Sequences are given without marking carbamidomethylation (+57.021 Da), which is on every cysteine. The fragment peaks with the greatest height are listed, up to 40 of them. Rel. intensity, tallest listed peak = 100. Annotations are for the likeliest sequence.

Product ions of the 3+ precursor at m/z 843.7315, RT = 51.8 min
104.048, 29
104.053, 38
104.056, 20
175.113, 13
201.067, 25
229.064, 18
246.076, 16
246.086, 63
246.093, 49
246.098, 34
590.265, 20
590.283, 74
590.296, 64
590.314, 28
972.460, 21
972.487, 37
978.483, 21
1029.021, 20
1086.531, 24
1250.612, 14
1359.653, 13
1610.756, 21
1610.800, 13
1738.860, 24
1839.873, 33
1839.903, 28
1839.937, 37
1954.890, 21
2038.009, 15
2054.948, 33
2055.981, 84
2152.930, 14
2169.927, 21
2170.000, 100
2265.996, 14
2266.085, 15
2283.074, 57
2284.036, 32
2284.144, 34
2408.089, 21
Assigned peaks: 590.283 y4, 972.460 y8, 1610.800 y13, 1738.860 y14 +Q, 1839.903 y15 +T, 1954.890 y16 +D, 2055.981 y17 +T, 2284.036 y19 +LD, 246.093 b2 +MN, 1359.653 y11-NH3, 2266.085 y19-H2O, 229.064 b2-NH3, 104.053 imm M
Likeliest peptide: MNLDTDTQYAFTRPVADHMFR - high, 90%
PTMs: none; Chemical formula: C110H165N31O34S2; Theoretical neutral mass: 2528.1577 Da; Cleavages seen: 8 of 20; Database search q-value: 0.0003

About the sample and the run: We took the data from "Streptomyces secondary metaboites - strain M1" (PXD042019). Source species: Streptomyces globisporus. A Streptomyces globisporus isolate (strain M1) from the rhizosphere of a traditional medicinal plant was characterised as a source of antimicrobial secondary metabolites. Its intracellular proteome from mycelium of a three-day broth culture was profiled by a single label-free shotgun proteomics run. Recorded for this sample: strain: M1 (rhizosphere isolate); material: mycelium (intracellular proteins); time: 3 days; extract: tryptic/Lys-C peptides of TCA-precipitated protein. Digestion: trypsin. The instrument was TripleTOF 5600.